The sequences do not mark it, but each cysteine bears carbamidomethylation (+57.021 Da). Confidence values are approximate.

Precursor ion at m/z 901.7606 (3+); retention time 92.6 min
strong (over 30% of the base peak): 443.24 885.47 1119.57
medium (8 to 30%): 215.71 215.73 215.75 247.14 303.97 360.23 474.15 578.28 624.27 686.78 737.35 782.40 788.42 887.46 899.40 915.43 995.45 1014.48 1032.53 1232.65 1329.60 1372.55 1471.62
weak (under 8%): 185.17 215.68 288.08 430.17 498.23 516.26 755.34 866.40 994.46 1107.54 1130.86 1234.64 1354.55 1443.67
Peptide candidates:
1) EHYPCLVDADGDVISFPPITNSEK, 90%
Formula: C119H179N29O41S | Monoisotopic mass: 2702.2534 Da | Intensity explained: 55% | Bonds covered: 9 of 23 | Taxon: Bos taurus
Identified fragments: int(DGD) = 288.08, b(3) = 430.17, y(8)++ = 443.24, y(5) = 578.28, b(12)++ = 686.78, y(7) = 788.42, y(8) = 885.47, b(7) = 899.40, y(9) = 1032.53, y(10) = 1119.57, y(11) = 1232.65, b(12)-H2O = 1354.55, b(12) = 1372.55, b(13) = 1471.62

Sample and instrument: The biological source of the sample is Bos taurus. Experimental condition: material: testes parenchyma. Digest: trypsin. Setup: Q Exactive, HCD.